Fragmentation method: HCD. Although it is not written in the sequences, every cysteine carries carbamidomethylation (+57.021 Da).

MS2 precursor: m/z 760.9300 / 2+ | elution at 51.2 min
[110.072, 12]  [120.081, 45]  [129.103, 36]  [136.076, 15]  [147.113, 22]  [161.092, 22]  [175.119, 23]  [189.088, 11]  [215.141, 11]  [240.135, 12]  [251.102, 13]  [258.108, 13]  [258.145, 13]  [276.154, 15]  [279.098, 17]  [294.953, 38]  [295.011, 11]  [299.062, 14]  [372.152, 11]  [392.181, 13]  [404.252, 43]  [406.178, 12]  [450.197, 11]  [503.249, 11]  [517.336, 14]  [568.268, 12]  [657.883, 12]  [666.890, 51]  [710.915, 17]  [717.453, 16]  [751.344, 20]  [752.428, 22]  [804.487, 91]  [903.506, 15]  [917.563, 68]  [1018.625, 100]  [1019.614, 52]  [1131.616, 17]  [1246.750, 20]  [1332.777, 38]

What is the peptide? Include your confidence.
  TSSGGLTISSLLKEK (confidence 99%)

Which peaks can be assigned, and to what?
1018.625 = y9; 804.487 = y7; 917.563 = y8; 666.890 = y13^2; 404.252 = y3; 1332.777 = y13; 129.103 = y1-H2O; 752.428 = parent-NH3^2; 161.092 = a2; 147.113 = y1; 717.453 = y6; 276.154 = y2; 517.336 = y4; 258.108 = b3-H2O; 258.145 = y2-H2O; 657.883 = y13-H2O^2; 189.088 = b2; 503.249 = b6; 215.141 = internal LT; 372.152 = b5-H2O

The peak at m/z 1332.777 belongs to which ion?
m/z 1332.777 is labelled y13, which refers to the last 13 residues (SGGLTISSLLKEK), charge 1+.